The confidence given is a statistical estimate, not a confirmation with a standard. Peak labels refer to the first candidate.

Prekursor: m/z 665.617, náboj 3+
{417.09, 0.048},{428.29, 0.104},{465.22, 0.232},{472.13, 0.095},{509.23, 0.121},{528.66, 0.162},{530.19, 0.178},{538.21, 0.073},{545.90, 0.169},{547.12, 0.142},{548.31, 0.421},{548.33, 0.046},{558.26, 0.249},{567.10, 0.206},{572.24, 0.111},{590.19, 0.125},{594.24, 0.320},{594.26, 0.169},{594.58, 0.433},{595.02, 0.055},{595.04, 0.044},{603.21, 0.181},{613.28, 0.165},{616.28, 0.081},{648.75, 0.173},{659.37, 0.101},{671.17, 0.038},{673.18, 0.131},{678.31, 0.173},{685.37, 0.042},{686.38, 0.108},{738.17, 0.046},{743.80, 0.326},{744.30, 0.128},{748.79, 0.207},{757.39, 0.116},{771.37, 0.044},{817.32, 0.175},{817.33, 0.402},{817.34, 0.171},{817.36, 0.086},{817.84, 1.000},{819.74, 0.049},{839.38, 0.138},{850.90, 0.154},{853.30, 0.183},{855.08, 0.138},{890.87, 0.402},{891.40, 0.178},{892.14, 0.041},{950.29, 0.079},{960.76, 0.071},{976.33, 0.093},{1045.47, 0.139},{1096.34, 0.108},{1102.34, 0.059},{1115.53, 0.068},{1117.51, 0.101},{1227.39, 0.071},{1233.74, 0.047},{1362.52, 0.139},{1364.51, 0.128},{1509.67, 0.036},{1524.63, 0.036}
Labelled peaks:
548.31	y4
685.37	y5 +H
465.22	y7++ +DE
558.26	y9++ +AD
743.80	y11++ +Y[+79.9663]Q
817.33	y12++ +F
890.87	y13++ +F
613.28	y10-H2O++
Peptide call: DVFFY[+79.9663]QADDEHYIPR
Confidence: very high
Not ruled out: -
Modified residues: phosphorylation on Y5; Calculated mass: 1993.8248 Da; Backbone bonds with an ion: 7 of 14; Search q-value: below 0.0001; Precursor neutral mass: 1993.829 Da

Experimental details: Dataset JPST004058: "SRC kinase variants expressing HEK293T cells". Organism(s): Homo sapiens. The proteins underwent trypsin digestion.